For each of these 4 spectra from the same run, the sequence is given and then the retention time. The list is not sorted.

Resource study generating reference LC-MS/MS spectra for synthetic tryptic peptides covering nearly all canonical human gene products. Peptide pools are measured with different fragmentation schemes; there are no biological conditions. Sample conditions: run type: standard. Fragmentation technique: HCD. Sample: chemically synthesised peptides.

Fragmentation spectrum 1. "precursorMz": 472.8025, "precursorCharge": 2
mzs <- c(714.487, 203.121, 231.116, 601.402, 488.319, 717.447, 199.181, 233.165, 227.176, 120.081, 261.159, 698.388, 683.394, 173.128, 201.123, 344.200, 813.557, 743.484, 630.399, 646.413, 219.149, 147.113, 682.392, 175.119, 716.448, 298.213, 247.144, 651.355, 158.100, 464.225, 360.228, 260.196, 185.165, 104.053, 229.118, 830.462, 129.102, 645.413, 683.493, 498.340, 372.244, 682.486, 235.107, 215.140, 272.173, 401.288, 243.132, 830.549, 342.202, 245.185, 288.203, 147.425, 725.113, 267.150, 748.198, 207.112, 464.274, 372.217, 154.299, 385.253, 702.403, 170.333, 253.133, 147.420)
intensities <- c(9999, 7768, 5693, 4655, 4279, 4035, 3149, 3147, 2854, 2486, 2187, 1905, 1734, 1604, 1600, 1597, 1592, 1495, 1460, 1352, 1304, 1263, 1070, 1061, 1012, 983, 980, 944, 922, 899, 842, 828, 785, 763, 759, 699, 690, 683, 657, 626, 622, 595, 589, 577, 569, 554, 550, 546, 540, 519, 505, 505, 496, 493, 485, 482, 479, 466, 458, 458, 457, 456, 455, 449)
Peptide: MVLLSILR - confident, 99%
Identified fragments:
- 175.119: y1 +R
- 288.203: y2 +L
- 401.288: y3 +I
- 488.319: y4 +S
- 601.402: y5 +L
- 714.487: y6 +L
- 813.557: y7 +V
- 231.116: b2 +MV
- 344.200: b3 +L
- 203.121: a2
- 173.128: int LS-CO
- 199.181: int LL-CO
- 201.123: int LS
- 227.176: int LL
- 104.053: imm M
RT (min): 52.9

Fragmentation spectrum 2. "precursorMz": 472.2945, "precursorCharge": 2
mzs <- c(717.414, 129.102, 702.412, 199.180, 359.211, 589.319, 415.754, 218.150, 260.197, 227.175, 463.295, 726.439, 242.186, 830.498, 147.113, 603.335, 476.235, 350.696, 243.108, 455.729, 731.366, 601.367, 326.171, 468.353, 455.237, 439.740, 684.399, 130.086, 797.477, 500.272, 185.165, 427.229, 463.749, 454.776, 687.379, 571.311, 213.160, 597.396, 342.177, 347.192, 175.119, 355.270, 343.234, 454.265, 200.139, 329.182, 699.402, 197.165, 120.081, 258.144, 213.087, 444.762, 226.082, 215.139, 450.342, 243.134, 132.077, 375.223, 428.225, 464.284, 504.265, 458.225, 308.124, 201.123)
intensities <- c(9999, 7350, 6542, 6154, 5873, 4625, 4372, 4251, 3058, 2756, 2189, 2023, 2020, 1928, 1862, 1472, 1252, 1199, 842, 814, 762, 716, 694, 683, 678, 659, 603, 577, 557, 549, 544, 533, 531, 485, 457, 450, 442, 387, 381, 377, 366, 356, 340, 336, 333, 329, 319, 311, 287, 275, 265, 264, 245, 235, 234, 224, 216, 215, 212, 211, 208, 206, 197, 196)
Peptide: LLKLEEAK - confident, 99%
Identified fragments:
- 147.113: y1 +K
- 218.150: y2 +A
- 347.192: y3 +E
- 476.235: y4 +E
- 589.319: y5 +L
- 717.414: y6 +K
- 359.211: y6 2+
- 830.498: y7 +L
- 415.754: y7 2+
- 227.175: b2 +LL
- 355.270: b3 +K
- 468.353: b4 +L
- 597.396: b5 +E
- 726.439: b6 +E
- 797.477: b7 +A
- 129.102: y1-H2O
- 130.086: y1-NH3
- 200.139: y2-H2O
- 201.123: y2-NH3
- 329.182: y3-H2O
- 458.225: y4-H2O
- 571.311: y5-H2O
- 699.402: y6-H2O
- 350.696: y6-NH3 2+
- 450.342: b4-H2O
- 199.180: a2
- 215.139: int LE-CO
- 242.186: int LK
- 243.134: int LE
- 500.272: int KLEE
Likely also present: NQVVEDLK (2+, m/z 472.76): b2 243.108, y2 260.197, b3 342.177, y3 375.223, y4 504.265, y5 603.335
RT (min): 23.9

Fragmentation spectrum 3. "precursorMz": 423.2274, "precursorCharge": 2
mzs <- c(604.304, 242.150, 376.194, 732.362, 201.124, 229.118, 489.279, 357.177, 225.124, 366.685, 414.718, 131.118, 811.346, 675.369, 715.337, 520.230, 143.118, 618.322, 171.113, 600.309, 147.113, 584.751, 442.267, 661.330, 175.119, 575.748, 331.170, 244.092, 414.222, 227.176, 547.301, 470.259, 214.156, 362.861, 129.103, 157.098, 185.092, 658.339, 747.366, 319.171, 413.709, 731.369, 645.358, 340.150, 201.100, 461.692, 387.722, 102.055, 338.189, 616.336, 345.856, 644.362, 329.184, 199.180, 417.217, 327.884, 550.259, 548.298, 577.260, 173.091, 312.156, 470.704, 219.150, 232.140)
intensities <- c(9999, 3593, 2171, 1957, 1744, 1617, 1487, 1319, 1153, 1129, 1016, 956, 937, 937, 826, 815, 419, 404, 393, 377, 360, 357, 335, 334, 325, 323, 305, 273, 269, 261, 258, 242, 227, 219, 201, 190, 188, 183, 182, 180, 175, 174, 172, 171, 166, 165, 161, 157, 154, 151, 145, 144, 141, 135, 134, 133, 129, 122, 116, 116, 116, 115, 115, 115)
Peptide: IQDIGSGR - confident, 99%
Identified fragments:
- 175.119: y1 +R
- 232.140: y2 +G
- 319.171: y3 +S
- 376.194: y4 +G
- 489.279: y5 +I
- 604.304: y6 +D
- 732.362: y7 +Q
- 366.685: y7 2+
- 242.150: b2 +IQ
- 357.177: b3 +D
- 470.259: b4 +I
- 715.337: y7-NH3
- 225.124: b2-NH3
- 340.150: b3-NH3
- 214.156: a2
- 329.184: a3
- 442.267: a4
- 414.222: precursor-H2O 2+
- 414.718: precursor-NH3 2+
- 143.118: int IG-CO
- 171.113: int IG
- 201.124: int DI-CO
- 229.118: int DI
- 244.092: int QD
RT (min): 16.6

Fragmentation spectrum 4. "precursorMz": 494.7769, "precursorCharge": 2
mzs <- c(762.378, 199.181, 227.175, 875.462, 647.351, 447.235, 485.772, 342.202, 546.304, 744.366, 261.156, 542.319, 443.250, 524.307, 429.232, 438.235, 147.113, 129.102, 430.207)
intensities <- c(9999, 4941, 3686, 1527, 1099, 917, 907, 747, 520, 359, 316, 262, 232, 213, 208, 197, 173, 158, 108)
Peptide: LLDTVWNK - confident, 99%
Identified fragments:
- 147.113: y1 +K
- 261.156: y2 +N
- 447.235: y3 +W
- 546.304: y4 +V
- 647.351: y5 +T
- 762.378: y6 +D
- 875.462: y7 +L
- 438.235: y7 2+
- 227.175: b2 +LL
- 342.202: b3 +D
- 443.250: b4 +T
- 542.319: b5 +V
- 129.102: y1-H2O
- 430.207: y3-NH3
- 744.366: y6-H2O
- 429.232: y7-H2O 2+
- 524.307: b5-H2O
- 199.181: a2
- 485.772: precursor-H2O 2+
RT (min): 35.8